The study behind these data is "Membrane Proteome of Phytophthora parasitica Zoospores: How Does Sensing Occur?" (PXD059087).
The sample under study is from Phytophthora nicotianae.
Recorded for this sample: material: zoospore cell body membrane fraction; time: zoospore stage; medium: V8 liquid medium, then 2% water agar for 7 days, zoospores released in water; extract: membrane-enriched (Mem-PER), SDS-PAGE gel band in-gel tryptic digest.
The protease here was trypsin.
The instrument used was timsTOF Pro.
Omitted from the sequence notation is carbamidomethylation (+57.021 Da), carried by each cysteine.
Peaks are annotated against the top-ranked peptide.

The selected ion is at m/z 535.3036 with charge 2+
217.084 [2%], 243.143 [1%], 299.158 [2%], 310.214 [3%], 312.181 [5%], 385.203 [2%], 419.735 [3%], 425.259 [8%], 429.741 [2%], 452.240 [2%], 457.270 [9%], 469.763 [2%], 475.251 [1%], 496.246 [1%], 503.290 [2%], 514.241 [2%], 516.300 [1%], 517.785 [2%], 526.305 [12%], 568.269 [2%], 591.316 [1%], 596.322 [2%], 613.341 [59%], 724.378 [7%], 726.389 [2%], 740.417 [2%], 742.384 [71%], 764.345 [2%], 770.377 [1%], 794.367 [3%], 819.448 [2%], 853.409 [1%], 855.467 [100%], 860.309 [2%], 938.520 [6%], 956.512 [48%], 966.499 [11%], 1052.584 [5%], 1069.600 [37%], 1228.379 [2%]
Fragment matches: {"310.214": "b3-H2O", "312.181": "y2", "425.259": "y3", "457.270": "b4", "469.763": "y8-H2O 2+", "526.305": "y4", "596.322": "y5-NH3", "613.341": "y5", "724.378": "y6-H2O", "740.417": "b7-H2O", "742.384": "y6", "855.467": "y7", "938.520": "y8-H2O", "956.512": "y8", "1069.600": "precursor"}
Potential peptides:
  LTLESTLHR (confident)
PTMs: none; Elemental formula: C46H80N14O15; Matched intensity: 86%; Observed mass: 1068.593 Da; Order taken from the database: H8-R9